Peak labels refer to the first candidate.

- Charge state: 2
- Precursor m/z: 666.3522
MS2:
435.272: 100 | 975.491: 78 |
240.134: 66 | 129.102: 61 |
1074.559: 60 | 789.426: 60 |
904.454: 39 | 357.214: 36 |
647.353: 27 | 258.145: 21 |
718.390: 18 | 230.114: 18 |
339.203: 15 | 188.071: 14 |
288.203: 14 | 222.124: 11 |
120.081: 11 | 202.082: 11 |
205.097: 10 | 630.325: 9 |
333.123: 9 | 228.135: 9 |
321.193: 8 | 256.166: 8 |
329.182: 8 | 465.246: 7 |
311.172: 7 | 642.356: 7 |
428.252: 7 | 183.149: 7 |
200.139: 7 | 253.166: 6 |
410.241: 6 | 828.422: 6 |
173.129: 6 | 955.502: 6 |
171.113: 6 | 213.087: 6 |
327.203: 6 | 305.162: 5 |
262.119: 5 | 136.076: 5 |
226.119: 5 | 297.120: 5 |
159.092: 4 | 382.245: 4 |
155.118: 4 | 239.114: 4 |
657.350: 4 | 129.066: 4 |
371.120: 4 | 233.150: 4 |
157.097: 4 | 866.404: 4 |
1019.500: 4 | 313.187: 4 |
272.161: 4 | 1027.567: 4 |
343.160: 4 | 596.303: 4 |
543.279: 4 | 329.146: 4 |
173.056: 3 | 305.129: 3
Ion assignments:
435.272	y3
647.353	y5
718.390	y6
789.426	y7
904.454	y8
975.491	y9
1074.559	y10
258.145	b2
357.214	b3
428.252	b4
543.279	b5
305.162	y2-NH3
630.325	y5-NH3
240.134	b2-H2O
339.203	b3-H2O
410.241	b4-H2O
596.303	b6-H2O
657.350	prec-H2O²⁺
171.113	int VA
213.087	int PD
329.146	int ADAA
120.081	imm. F
Ranked matches:
1) EKVADAAPDIRF (confidence 99%)
Mass error: +1.3 ppm; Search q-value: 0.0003; Source protein: CDK5RAP1-like protein (F25B5.5, Q09316); Protein's organism: Caenorhabditis elegans; Residues whose order the peaks leave open: E1-K2, P8-D9, I10-F12

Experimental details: Sample source (organism): Caenorhabditis elegans. The study asks whether the disordered C-terminal domain of the synaptonemal complex protein SYP-4 carries phosphorylation sites that regulate meiotic crossovers in C. elegans. HA-tagged SYP-4 was immunoprecipitated from meiotic nuclei of synchronised young adults (three biological replicates; two trypsin-digested, one chymotrypsin-digested) and analysed for phosphosites. There are no treatment or genotype comparisons. Experimental condition: strain: syp-4::ha(ie29); gfp::cosa-1(meIs8); genotype: HA-tagged SYP-4, GFP-tagged COSA-1; material: meiotic nuclei from germline; time: young adult (48 hours after L1); medium: peptone-enriched nematode growth medium with E. coli OP50; treatment: bait: anti-HA antibody (SYP-4::HA); extract: anti-HA immunoprecipitation, in-gel digestion. Peptides were generated by digestion with chymotrypsin.